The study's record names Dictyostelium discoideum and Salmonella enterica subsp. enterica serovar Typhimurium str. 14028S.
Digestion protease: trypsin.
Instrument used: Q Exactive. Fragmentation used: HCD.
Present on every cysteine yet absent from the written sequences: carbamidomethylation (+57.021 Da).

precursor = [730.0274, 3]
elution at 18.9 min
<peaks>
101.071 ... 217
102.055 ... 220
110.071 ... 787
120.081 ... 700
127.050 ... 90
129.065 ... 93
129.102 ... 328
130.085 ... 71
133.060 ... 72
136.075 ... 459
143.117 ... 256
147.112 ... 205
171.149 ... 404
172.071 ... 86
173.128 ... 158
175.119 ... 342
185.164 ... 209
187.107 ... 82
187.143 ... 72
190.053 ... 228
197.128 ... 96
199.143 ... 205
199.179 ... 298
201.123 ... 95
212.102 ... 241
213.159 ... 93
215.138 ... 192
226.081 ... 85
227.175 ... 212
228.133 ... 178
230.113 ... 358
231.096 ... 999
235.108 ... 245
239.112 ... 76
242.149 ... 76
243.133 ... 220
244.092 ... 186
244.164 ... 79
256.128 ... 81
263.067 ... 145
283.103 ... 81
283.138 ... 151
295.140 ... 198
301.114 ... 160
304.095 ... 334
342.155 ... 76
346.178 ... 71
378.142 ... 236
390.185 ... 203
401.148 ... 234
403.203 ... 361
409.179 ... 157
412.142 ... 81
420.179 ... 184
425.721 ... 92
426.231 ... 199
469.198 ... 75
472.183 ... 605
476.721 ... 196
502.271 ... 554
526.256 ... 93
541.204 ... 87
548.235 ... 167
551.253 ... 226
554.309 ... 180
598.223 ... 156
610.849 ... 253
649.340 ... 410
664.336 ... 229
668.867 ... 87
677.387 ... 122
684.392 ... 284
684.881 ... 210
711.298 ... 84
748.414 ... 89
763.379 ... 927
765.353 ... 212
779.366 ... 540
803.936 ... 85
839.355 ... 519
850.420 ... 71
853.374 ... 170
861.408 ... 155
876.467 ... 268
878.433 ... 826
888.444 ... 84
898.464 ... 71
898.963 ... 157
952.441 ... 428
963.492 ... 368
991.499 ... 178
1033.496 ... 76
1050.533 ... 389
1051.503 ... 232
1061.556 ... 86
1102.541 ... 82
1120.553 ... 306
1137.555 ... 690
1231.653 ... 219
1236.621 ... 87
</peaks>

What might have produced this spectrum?
VVM[Oxidation]DSYQLVSSSLNFVNNR
Reliability: very high

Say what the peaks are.
101.071: Imm-Q | 120.081: Imm-F | 136.075: Imm-Y | 171.149: a_2 | 175.119: y_1 | 199.143: b_2 | 346.178: b_3 | 403.203: y_3 | 502.271: y_4 | 548.235: b_5 | 649.340: y_5 | 711.298: b_6 | 763.379: y_6 | 839.355: b_7 | 876.467: y_7 | 888.444: b_8-CH4SO | 952.441: b_8 | 963.492: y_8 | 1033.496: b_9-H2O | 1050.533: y_9 | 1051.503: b_9 | 1137.555: y_10 | 1236.621: y_11

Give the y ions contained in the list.
y1, y3, y4, y5, y6, y7, y8, y9, y10 and y11.

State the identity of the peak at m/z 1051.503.
Identity of m/z 1051.503: b_9 - the first 9 residues (VVMDSYQLV), charge 1+.

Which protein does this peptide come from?
Uncharacterized protein (DDB_G0285791, Q54MW2, Dictyostelium discoideum), residues 171 to 189.